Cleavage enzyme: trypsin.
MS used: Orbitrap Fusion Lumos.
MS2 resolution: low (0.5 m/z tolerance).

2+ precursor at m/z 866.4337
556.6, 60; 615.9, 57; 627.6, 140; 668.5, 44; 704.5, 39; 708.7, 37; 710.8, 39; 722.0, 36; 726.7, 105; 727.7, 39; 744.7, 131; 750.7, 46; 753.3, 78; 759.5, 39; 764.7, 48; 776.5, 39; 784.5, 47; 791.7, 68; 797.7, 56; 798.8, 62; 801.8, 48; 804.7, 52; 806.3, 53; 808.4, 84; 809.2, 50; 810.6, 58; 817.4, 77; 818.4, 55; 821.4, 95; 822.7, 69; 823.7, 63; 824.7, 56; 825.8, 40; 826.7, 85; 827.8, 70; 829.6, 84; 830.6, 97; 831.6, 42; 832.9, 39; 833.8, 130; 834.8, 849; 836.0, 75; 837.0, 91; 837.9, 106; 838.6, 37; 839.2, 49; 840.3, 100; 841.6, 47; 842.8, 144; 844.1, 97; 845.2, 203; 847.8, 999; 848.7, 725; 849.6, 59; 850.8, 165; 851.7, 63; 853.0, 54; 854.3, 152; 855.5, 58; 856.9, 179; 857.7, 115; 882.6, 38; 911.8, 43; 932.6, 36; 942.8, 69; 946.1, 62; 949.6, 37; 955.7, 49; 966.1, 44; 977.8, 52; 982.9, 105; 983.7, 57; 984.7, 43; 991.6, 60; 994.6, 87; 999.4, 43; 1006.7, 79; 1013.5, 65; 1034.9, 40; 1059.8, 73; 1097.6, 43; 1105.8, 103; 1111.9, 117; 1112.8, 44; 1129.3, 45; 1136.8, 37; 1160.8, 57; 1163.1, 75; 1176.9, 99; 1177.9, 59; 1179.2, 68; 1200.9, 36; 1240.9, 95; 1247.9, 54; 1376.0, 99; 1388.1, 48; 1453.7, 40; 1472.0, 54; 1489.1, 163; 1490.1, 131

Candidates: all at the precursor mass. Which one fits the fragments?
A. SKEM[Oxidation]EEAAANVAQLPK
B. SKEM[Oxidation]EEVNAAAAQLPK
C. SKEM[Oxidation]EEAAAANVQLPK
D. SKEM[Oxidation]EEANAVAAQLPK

Choice D (SKEM[Oxidation]EEANAVAAQLPK). For the b and y ions, the match counts are 15 for A, 16 for B, 15 for C and 19 for D.

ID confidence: firm, 99%
Fragment assignments: 1489.1 -> b14, 627.6 -> y6, 1490.1 -> b14 isotope, 1111.9 -> y11, 982.9 -> y10, 726.7 -> y7, 1105.8 -> b10, 1176.9 -> b11, 1376.0 -> b13, 821.4 -> b7, 1240.9 -> y12, 1006.7 -> b9, 556.6 -> y5, 1177.9 -> b11 isotope, 983.7 -> y10 isotope, 797.7 -> y8, 1247.9 -> b12, 1472.0 -> b14-NH3, 804.7 -> b7-NH3, 1388.1 -> y13, 750.7 -> b6, 1112.8 -> y11 isotope, 911.8 -> y9, 727.7 -> y7 isotope